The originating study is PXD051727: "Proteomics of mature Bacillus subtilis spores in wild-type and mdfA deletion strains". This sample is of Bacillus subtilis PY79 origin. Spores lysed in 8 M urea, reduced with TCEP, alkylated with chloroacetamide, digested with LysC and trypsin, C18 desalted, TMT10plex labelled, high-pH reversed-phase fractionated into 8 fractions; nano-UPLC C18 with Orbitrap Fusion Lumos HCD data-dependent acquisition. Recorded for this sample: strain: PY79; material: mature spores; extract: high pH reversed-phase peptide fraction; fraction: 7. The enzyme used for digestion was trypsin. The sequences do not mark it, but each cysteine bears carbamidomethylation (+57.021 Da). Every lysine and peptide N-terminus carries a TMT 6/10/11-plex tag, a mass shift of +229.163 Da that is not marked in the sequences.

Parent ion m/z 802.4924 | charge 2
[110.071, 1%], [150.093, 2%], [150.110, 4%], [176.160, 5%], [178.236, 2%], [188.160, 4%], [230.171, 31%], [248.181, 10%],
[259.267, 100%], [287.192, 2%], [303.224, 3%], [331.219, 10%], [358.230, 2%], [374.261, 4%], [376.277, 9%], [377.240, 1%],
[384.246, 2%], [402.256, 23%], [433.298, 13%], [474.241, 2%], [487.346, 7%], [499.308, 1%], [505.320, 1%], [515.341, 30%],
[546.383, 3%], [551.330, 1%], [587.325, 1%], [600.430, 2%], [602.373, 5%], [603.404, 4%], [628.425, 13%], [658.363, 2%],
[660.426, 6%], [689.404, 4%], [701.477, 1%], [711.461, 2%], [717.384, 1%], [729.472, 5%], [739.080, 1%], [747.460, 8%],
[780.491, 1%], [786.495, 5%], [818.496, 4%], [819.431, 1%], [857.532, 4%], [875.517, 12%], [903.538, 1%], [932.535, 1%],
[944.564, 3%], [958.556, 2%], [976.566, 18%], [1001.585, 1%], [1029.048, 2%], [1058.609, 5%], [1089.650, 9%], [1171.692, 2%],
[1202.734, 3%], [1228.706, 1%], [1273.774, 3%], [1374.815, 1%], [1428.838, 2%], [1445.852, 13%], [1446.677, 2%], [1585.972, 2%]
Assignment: TALITGASGGIGK - 99%
Modified residues: only the fixed ones; Elemental formula: C65[13C]8H128N16[15N]2O21; Theoretical neutral mass: 1602.9711 Da; Precursor mass error: -0.5 ppm; Intensity explained: 58%; Cleavages seen: 12 of 12; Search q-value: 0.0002; Taxon: Bacillus subtilis
Explained peaks:
intact tag: 230.171
b3: 515.341
b2: 402.256
y9: 976.566
b4: 628.425
y2: 433.298
y8: 875.517
b1: 331.219
y10: 1089.650
y1: 376.277
y6: 747.460
a3: 487.346
y5: 660.426
b10: 1058.609
b6: 786.495
b5: 729.472
b7: 857.532
a2: 374.261
y7: 818.496
y4: 603.404
a1: 303.224
y12: 1273.774
y11: 1202.734
b8: 944.564
y3: 546.383
a4: 600.430
b5-H2O: 711.461
b11: 1171.692
b2-H2O: 384.246
y9-H2O: 958.556
b9: 1001.585
a5: 701.477
b12: 1228.706